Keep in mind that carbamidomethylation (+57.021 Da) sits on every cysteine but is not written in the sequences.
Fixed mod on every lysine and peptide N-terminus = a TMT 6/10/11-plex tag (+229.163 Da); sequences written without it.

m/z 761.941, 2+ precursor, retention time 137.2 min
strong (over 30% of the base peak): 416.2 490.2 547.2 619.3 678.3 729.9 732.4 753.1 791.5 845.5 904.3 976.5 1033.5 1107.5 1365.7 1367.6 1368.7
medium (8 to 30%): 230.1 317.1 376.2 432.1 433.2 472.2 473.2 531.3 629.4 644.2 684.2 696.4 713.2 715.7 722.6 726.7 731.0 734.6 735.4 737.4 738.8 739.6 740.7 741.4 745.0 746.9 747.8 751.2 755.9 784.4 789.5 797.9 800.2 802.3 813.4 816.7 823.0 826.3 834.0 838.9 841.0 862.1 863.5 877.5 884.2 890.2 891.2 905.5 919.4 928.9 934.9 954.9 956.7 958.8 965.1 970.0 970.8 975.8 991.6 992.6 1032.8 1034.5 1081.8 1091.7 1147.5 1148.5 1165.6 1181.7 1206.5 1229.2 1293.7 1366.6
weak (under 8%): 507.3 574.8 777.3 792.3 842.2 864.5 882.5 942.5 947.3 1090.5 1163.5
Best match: SVMMLLENK
Reliability: very high, 99%
Molecular formula: C61[13C]8H121N13[15N]2O18S2; Calculated monoisotopic mass: 1521.8665 Da; Explained intensity: 39%; Bond coverage: 8 of 8; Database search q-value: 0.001; Order taken from the database: none
Matched peaks:
317.1: b1
376.2: y1
416.2: b2
472.2: y2-H2O
490.2: y2
547.2: b3
619.3: y3
678.3: b4
732.4: y4
753.1: p-H2O^2
791.5: b5
792.3: b5+i
845.5: y5
976.5: y6
1033.5: b7
1034.5: b7+i
1090.5: y7-NH3
1107.5: y7
1147.5: b8
1148.5: b8+i
1206.5: y8

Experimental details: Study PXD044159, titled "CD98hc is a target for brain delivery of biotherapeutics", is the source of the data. Organism of origin: Homo sapiens. Digest: trypsin. Run on Orbitrap Fusion, fragmented with CID. Low-resolution MS/MS; allow 0.5 m/z on fragment masses.